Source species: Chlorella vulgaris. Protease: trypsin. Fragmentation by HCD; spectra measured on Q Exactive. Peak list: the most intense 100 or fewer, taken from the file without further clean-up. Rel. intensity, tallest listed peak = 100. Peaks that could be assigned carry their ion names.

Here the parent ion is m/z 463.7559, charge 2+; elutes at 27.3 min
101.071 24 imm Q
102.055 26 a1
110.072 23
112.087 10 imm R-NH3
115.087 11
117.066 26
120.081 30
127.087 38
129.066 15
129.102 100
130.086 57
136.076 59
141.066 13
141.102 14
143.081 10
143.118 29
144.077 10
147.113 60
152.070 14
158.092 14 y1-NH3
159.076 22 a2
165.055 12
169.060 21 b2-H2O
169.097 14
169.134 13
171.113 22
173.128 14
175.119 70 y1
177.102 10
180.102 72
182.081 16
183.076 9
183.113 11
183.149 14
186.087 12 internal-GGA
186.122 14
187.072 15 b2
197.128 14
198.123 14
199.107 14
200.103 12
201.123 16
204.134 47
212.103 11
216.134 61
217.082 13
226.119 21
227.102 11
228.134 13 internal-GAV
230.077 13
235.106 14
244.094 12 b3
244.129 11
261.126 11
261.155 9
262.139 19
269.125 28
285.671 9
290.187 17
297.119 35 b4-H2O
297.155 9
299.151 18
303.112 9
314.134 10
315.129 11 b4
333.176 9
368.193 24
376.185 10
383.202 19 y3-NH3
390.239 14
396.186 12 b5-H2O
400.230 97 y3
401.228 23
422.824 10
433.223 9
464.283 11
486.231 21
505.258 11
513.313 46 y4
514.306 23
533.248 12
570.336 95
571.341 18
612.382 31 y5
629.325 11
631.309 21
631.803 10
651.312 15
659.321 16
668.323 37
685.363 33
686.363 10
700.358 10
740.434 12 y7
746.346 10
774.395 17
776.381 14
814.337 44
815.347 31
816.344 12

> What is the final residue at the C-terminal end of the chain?
Arginine, i.e. R.

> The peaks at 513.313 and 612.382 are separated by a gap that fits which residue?
Observed 99.069, residue mass 99.068, matched to valine (V).

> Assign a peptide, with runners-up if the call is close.
EGGAVIPQR
ID confidence: 0.99
Other possibilities: none close

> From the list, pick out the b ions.
b2, b3 and b4.